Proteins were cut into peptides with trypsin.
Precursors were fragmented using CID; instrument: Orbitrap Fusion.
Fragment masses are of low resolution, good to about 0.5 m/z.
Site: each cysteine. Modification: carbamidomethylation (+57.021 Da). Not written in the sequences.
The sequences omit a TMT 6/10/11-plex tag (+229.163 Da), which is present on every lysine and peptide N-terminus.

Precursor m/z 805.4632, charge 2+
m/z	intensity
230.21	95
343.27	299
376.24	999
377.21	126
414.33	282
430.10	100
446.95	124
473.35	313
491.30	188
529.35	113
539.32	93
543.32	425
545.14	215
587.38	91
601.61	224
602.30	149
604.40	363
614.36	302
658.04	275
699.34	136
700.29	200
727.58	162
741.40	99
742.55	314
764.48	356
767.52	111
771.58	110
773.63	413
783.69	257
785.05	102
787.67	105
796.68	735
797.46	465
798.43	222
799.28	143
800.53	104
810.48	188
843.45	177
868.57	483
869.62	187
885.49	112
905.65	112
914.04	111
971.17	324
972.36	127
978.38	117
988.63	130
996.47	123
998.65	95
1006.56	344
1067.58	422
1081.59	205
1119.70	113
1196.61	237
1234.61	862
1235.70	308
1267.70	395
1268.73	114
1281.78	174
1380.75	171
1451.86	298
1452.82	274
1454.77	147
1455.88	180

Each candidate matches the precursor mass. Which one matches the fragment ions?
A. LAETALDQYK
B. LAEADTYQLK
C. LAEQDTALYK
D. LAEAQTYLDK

Candidate D. The b and y ion matches total 9 for A, 10 for B, 9 for C and 18 for D.

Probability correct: 99%
Identified fragments: 376.24 y1; 491.30 y2; 604.40 y3; 767.52 y4; 868.57 y5; 996.47 y6; 1067.58 y7; 1196.61 y8; 1267.70 y9; 343.27 b1; 414.33 b2; 543.32 b3; 614.36 b4; 742.55 b5; 843.45 b6; 1006.56 b7; 1119.70 b8; 1234.61 b9; 587.38 y3-NH3; 988.63 b7-H2O; 796.68 precursor-H2O++; 377.21 y1 isotope; 869.62 y5 isotope; 1235.70 b9 isotope; 1268.73 y9 isotope